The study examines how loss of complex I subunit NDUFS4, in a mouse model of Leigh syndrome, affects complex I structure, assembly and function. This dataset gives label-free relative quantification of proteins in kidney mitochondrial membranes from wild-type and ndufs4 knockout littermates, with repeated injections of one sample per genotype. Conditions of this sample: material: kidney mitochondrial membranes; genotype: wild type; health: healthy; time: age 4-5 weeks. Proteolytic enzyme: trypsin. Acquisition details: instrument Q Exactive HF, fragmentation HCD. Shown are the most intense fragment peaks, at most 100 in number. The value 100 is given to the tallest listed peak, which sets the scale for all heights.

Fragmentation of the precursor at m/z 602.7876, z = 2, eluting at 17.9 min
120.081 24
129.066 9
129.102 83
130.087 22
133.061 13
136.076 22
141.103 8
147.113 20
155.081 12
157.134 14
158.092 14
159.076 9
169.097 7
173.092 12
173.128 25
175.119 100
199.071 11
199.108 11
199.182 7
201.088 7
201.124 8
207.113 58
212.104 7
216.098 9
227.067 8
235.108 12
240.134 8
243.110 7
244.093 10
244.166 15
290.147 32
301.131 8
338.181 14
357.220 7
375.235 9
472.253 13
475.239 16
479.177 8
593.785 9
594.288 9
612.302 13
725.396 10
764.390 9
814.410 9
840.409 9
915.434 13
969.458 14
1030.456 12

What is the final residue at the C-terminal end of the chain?
It is arginine (R).

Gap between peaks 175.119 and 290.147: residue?
For a gap of 115.028, the match is aspartate (D), with residue mass 115.027.

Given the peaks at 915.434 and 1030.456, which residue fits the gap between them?
A residue mass of 115.027, that of aspartate (D), matches the observed gap of 115.022.

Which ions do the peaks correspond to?
y1+ at 175.119 | y2+ at 290.147 | b2+ at 201.124 | b4+ at 472.253 | b7+ at 915.434 | b8+ at 1030.456 | y1-NH3+ at 158.092 | a2+ at 173.128 | precursor-H2O++ at 593.785 | precursor-H2O++ iso1 at 594.288

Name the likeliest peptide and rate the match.
  LSRDQWEDR (secure)

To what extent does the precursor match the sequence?
Referenced to the computed m/z of 602.7889, the error is -2.2 ppm.

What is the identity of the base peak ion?
At m/z 175.119: y1+, corresponding to the last residue (R), charge 1+.

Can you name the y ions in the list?
y1 and y2.

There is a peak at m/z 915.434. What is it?
m/z 915.434 corresponds to b7+, i.e. the first 7 residues (LSRDQWE), charge 1+.